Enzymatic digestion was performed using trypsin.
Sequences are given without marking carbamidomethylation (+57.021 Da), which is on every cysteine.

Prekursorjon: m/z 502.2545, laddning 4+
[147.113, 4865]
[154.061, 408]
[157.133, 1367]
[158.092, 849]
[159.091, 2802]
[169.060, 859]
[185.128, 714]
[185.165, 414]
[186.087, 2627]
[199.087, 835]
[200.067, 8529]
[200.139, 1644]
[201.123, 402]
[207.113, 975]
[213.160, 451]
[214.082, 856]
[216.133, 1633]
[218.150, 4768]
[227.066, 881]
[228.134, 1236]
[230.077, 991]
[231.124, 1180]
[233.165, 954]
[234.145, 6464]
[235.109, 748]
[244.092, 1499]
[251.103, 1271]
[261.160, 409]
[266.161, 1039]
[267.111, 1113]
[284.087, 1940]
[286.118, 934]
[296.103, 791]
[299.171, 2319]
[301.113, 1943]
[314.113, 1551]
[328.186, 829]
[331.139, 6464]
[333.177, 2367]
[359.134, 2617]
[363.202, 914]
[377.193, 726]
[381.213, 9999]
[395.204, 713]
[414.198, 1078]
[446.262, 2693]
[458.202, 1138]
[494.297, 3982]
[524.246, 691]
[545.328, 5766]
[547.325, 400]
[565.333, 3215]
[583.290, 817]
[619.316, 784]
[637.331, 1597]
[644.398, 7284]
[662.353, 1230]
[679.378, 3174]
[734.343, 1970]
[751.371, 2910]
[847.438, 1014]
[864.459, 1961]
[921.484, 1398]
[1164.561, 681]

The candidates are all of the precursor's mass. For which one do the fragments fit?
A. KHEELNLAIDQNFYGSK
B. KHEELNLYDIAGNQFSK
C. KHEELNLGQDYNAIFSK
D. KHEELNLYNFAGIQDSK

C, that is, KHEELNLGQDYNAIFSK. The b and y ions that match come to 8 for A, 9 for B, 14 for C and 8 for D.

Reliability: very strong, 99%
Labelled peaks: [(147.113, "y1"), (216.133, "y2-H2O"), (234.145, "y2"), (266.161, "b2"), (299.171, "internal LGQ"), (301.113, "internal GQD"), (363.202, "y3-H2O"), (377.193, "b3-H2O"), (381.213, "y3"), (395.204, "b3"), (414.198, "internal LGQD"), (494.297, "y4"), (524.246, "b4"), (547.325, "y5-H2O"), (565.333, "y5"), (619.316, "b5-H2O"), (637.331, "b5"), (662.353, "y6-NH3"), (679.378, "y6"), (734.343, "b6-NH3"), (751.371, "b6"), (847.438, "b7-NH3"), (864.459, "b7"), (921.484, "b8"), (1164.561, "b10")]